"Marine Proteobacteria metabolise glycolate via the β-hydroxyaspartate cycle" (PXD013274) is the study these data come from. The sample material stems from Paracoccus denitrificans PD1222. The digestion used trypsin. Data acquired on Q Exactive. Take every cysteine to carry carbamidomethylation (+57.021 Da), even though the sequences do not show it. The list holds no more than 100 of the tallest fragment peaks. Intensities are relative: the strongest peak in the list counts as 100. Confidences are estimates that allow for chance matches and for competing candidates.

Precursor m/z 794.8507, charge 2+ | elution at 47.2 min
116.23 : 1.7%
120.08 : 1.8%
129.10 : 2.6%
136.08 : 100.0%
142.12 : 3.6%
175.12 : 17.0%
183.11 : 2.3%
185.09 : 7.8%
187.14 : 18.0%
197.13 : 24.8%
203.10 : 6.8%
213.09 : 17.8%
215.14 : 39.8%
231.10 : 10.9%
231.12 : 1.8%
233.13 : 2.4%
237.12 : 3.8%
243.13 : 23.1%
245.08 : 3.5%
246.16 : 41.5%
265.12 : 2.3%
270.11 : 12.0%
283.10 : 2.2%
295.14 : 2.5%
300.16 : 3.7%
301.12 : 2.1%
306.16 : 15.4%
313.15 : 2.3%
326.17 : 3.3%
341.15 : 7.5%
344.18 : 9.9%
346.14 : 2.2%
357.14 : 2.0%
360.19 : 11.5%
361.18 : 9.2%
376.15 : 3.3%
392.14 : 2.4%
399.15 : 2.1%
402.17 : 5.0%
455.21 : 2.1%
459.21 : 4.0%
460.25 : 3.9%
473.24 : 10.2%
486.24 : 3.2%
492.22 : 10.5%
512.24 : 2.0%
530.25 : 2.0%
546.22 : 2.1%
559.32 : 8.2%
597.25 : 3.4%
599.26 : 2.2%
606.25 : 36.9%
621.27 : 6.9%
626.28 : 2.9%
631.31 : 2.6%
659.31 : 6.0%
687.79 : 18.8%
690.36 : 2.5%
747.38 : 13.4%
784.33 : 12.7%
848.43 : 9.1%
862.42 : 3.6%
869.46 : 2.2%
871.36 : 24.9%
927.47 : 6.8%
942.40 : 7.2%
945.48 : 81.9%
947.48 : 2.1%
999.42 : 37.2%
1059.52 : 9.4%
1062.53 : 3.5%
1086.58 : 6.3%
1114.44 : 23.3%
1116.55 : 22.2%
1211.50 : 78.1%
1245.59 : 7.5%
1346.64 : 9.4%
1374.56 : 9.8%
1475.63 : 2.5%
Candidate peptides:
1) ITYPDGASYEGEMR | 0.99
Share of listed intensity explained: 59%
Precursor neutral mass: 1587.687 Da
Order not fixed by the main ion series: I1-T2, G11-E12
Assigned peaks:
m/z 136.08: immonium Y
m/z 1211.50: y11
m/z 215.14: b2
m/z 999.42: y9
m/z 606.25: y11++
m/z 871.36: y7
m/z 197.13: b2-H2O
m/z 1114.44: y10
m/z 687.79: y12++
m/z 187.14: a2
m/z 213.09: PD internal
m/z 175.12: y1
m/z 306.16: y2
m/z 784.33: y6
m/z 270.11: PDG internal
m/z 360.19: b3-H2O
m/z 492.22: y4
m/z 1374.56: y12
m/z 185.09: PD-CO internal
m/z 341.15: PDGA internal
m/z 942.40: y8
m/z 621.27: y5
m/z 237.12: TY-CO internal
m/z 597.25: y11-H2O++
m/z 376.15: YPD internal
m/z 265.12: TY internal
Probably mixed in: IETEGNPTGMVVDAR, charge 2, m/z 794.89; its peaks: b2 243.13, y2 246.16, b3 344.18, y3 361.18, y4 460.25, b5 530.25, y5 559.32, y6 690.36, y7 747.38, y8 848.43, y9 945.48, y10 1059.52, y11 1116.55, y12 1245.59, y13 1346.64